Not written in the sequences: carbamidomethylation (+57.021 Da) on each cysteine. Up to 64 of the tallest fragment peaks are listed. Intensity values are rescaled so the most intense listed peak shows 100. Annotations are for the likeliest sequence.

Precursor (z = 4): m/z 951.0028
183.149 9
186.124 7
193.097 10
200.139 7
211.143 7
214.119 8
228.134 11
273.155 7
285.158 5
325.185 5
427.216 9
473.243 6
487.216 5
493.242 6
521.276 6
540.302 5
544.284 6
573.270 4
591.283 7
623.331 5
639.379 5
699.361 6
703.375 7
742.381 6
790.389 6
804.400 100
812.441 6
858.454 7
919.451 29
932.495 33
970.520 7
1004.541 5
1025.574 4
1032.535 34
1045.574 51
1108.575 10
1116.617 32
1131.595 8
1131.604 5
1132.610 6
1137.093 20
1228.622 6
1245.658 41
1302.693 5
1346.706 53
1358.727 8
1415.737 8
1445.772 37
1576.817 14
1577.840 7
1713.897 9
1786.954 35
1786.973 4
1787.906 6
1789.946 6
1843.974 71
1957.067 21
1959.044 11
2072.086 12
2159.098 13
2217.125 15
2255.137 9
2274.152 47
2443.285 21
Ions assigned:
| m/z | ion |
|---|---|
| 473.243 | y5 |
| 544.284 | y6 +A |
| 804.400 | y8 +PY |
| 932.495 | y9 +K |
| 1045.574 | y10 +L |
| 1116.617 | y11 +A |
| 1346.706 | y13 +TE |
| 1445.772 | y14 +V |
| 1576.817 | y15 +M |
| 1786.954 | y17 +PL |
| 1843.974 | y18 +G |
| 1957.067 | y19 +L |
| 2072.086 | y20 +D |
| 2159.098 | y21 +S |
| 1108.575 | y22++ +G |
| 1137.093 | y23++ +G |
| 2443.285 | y25 +GI |
| 493.242 | b5 |
| 703.375 | b7 +PI |
| 919.451 | b9 +TD |
| 1032.535 | b10 +I |
| 1131.604 | b11 +V |
| 1245.658 | b12 +N |
| 623.331 | b12++ |
| 1358.727 | b13 +I |
| 1415.737 | b14 +G |
| 2255.137 | y23-H2O |
| 573.270 | b6-NH3 |
| 1228.622 | b12-NH3 |
| 970.520 | b20-H2O++ |
| 193.097 | a2 |
| 1004.541 | a10 |
| 183.149 | PI-CO internal |
| 186.124 | GK internal |
| 200.139 | NI-CO internal |
| 211.143 | PI internal |
| 214.119 | VN internal |
| 228.134 | NI internal |
| 273.155 | SGK internal |
| 285.158 | NIG internal |
| 427.216 | PITD internal |
| 540.302 | PITDI internal |
| 1132.610 | b11 iso1 |
Assignment: GYSGKPITDIVNIGIGGSDLGPLMVTEALKPYASGGPR [near certain]
Chemical formula: C169H274N44O53S
Calculated monoisotopic mass: 3799.9819 Da
Precursor error: +0.1 ppm
Share of listed intensity explained: 82%
Bond coverage: 24 of 37
Residues the ladder does not order: G1-K5, P6-I7, T8-D9, P22-L23, T26-E27, P31-Y32, S34-R38

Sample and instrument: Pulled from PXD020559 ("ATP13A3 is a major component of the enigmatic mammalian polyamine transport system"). Biological source: Cricetulus griseus. The study asks why mutant Chinese hamster ovary cells (CHO-MG) take up less polyamine and resist the polyamine synthesis inhibitor MGBG. Label-free membrane proteomics compared four biological replicates each of wild-type CHO and CHO-MG cells, alongside genome sequencing and knockdown or complementation of ATP13A3. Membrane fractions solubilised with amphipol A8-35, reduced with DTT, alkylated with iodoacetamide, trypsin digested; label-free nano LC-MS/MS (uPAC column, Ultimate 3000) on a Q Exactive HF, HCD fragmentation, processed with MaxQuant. Sample details: strain: CHO cells; material: cells; extract: membrane fraction. Digestion enzyme: trypsin. The experiment used Q Exactive HF as its mass spectrometer. These are deconvoluted peaks, so an ion of higher charge, the precursor included, can appear at its 1+ m/z.